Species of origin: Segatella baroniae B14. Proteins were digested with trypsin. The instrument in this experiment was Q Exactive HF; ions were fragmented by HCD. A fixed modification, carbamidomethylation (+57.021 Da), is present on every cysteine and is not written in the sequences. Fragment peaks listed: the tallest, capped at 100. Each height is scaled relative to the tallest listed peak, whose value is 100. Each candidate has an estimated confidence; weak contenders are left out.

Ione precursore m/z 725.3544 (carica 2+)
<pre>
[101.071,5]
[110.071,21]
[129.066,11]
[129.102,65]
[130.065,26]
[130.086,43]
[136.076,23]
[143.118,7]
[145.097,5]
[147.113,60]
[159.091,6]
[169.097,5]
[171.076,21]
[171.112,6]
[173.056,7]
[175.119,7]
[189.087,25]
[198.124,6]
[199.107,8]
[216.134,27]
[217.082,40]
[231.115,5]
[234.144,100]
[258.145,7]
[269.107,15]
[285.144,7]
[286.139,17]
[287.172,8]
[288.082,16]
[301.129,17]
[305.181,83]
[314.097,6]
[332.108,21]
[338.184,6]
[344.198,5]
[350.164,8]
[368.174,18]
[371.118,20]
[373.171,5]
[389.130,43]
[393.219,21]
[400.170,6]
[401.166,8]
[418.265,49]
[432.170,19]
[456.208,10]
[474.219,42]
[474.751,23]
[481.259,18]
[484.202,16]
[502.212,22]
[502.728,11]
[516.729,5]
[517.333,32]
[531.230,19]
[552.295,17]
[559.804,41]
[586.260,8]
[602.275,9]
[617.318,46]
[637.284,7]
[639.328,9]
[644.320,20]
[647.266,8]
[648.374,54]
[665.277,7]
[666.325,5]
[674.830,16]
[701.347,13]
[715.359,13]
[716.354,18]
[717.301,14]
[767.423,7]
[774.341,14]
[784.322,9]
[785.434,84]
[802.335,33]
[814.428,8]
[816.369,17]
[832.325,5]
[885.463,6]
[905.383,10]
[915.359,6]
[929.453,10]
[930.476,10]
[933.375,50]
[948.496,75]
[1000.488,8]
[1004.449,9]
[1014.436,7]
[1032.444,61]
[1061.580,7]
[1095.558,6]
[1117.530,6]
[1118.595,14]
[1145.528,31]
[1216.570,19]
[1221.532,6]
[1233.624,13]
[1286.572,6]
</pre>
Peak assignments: y(1) +K at 147.113, y(2) +S at 234.144, y(3) +A at 305.181, y(4) +I at 418.265, y(5) +V at 517.333, y(6) +M at 648.374, y(7) +H at 785.434, y(7)(2+) at 393.219, y(8) +Y at 948.496, y(8)(2+) at 474.751, y(9) +L at 1061.580, y(10) +G at 1118.595, y(10)(2+) at 559.804, y(11) +D at 1233.624, y(11)(2+) at 617.318, y(12)(2+) +D at 674.830, b(2) +TD at 217.082, b(3) +D at 332.108, b(4) +G at 389.130, b(5) +L at 502.212, b(6) +Y at 665.277, b(7) +H at 802.335, b(8) +M at 933.375, b(9) +V at 1032.444, b(9)(2+) at 516.729, b(10) +I at 1145.528, b(11) +A at 1216.570, y(1)-H2O at 129.102, y(1)-NH3 at 130.086, y(2)-H2O at 216.134, y(3)-H2O at 287.172, y(7)-H2O at 767.423, y(8)-H2O at 930.476, b(3)-H2O at 314.097, b(4)-H2O at 371.118, b(5)-H2O at 484.202, b(6)-H2O at 647.266, b(7)-H2O at 784.322, b(8)-H2O at 915.359, b(9)-H2O at 1014.436, a(2) at 189.087, a(5) at 474.219, a(6) at 637.284, a(7) at 774.341, a(8) at 905.383, a(9) at 1004.449, a(10) at 1117.530, precursor-H2O(2+) at 716.354, internal-GL-CO at 143.118, internal-GL at 171.112, internal-DG at 173.056, internal-MV at 231.115, internal-HM at 269.107, internal-DGL at 286.139, internal-DDG at 288.082, internal-YH at 301.129, internal-MVI at 344.198, internal-HMV at 368.174, internal-DDGL at 401.166, internal-YHM at 432.170, internal-HMVI at 481.259, immonium H at 110.071, immonium Y at 136.076
Suggested sequence: TDDGLYHMVIASK
Estimated confidence: almost certain, 99%
Mass error: -1.9 ppm
Organism: Segatella baroniae
Order taken from the database: none